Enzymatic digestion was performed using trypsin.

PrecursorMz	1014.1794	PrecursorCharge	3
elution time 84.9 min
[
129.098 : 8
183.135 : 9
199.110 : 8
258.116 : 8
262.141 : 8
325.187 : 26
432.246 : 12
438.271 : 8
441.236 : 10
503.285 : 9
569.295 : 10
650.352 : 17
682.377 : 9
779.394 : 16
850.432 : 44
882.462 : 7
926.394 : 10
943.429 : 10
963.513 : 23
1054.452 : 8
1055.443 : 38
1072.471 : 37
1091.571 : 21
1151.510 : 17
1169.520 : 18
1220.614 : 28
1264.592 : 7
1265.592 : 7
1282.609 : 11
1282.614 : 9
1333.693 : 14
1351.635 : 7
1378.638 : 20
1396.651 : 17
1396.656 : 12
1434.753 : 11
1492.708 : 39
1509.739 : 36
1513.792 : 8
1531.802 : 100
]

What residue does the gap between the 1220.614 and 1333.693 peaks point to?
The two peaks differ by 113.079; this matches leucine or isoleucine (L/I), residue mass 113.084.

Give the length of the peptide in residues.
27 residues long.

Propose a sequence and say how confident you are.
* QETVHSFNEPLNLPTLEQIAEFAGLDK | very strong, 99%

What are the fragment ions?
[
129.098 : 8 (unknown)
183.135 : 9 (unknown)
199.110 : 8 (unknown)
258.116 : 8 (unknown)
262.141 : 8 (y2)
325.187 : 26 (int(PLN))
432.246 : 12 (y4)
438.271 : 8 (int(PLNL))
441.236 : 10 (int(PTLE))
503.285 : 9 (y5)
569.295 : 10 (int(PTLEQ))
650.352 : 17 (y6)
682.377 : 9 (int(PTLEQI))
779.394 : 16 (y7)
850.432 : 44 (y8)
882.462 : 7 (unknown)
926.394 : 10 (b8-NH3)
943.429 : 10 (b8)
963.513 : 23 (y9)
1054.452 : 8 (b9-H2O)
1055.443 : 38 (b9-NH3)
1072.471 : 37 (b9)
1091.571 : 21 (y10)
1151.510 : 17 (b10-H2O)
1169.520 : 18 (b10)
1220.614 : 28 (y11)
1264.592 : 7 (b11-H2O)
1265.592 : 7 (b11-NH3)
1282.609 : 11 (b11)
1282.614 : 9 (unknown)
1333.693 : 14 (y12)
1351.635 : 7 (unknown)
1378.638 : 20 (b12-H2O)
1396.651 : 17 (b12)
1396.656 : 12 (unknown)
1434.753 : 11 (y13)
1492.708 : 39 (b13-NH3)
1509.739 : 36 (b13)
1513.792 : 8 (y14-H2O)
1531.802 : 100 (y14)
]

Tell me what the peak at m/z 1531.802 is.
Identity of m/z 1531.802: y14 - the last 14 residues (PTLEQIAEFAGLDK), charge 1+.

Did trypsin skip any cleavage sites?
Count: 0.

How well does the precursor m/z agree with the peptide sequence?
The computed m/z is 1014.1803; the error is therefore -0.8 ppm.

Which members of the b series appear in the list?
b8, b9, b10, b11, b12 and b13.